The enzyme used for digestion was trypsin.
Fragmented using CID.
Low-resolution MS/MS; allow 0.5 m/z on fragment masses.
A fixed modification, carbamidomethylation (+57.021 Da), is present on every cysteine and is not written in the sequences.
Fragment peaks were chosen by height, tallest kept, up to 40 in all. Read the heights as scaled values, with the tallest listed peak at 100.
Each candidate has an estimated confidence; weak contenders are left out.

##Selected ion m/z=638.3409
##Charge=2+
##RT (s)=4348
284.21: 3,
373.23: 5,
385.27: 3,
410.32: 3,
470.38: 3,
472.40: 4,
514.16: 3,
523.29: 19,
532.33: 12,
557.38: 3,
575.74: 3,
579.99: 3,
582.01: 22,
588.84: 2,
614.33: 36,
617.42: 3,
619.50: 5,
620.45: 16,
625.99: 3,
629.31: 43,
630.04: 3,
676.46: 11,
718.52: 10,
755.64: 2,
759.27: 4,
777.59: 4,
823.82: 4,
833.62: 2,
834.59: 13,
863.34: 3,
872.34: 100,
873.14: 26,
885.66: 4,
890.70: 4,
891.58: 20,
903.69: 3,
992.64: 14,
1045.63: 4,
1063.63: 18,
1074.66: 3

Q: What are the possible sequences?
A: VLATGGTGFVGMR[Label:13C(6)15N(4)]
Conf.: secure

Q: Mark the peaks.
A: 284.21 -> b3, 373.23 -> y3, 385.27 -> b4, 472.40 -> y4, 523.29 -> y11-H2O²⁺, 532.33 -> y11²⁺, 588.84 -> y12²⁺, 619.50 -> y5, 629.31 -> prec-H2O²⁺, 676.46 -> y6, 777.59 -> y7, 834.59 -> y8, 885.66 -> b10-H2O, 891.58 -> y9, 903.69 -> b10, 992.64 -> y10, 1045.63 -> y11-H2O, 1063.63 -> y11, 1074.66 -> b12-NH3